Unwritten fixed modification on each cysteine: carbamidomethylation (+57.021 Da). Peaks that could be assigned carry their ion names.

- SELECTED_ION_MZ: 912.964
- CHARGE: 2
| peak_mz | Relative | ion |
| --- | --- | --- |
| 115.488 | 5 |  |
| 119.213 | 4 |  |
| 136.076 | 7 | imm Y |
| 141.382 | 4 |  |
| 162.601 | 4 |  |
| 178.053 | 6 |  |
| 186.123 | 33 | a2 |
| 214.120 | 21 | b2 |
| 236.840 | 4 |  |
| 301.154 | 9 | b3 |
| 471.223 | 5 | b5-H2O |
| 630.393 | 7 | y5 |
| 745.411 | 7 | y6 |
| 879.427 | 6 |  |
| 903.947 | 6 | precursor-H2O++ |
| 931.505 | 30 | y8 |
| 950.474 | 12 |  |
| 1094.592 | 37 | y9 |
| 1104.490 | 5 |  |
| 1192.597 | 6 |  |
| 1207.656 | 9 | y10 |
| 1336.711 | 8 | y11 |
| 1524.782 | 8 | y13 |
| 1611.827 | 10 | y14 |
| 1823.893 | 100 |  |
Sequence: NVSSTELYSVDQELLK
Confidence in the match: 99%
Formula: C79H129N19O30
Calculated monoisotopic mass: 1823.9153 Da
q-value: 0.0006
Measured neutral mass: 1823.913 Da
Specificity: one end was not made by the enzyme
Order taken from the database: N1-V2, S4-T5, S9-V10, Q12-K16

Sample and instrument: In terms of species, the sample is from Homo sapiens. Sample details: strain: HEK293T; material: cell lysate immunoprecipitate; genotype: overexpression of tagged ZMYND8, ubiquitin and SPOP. enzyme=trypsin. What were the spectra measured on? LTQ Orbitrap Elite. Fragment peaks have been charge-reduced to 1+ wherever their charge could be determined.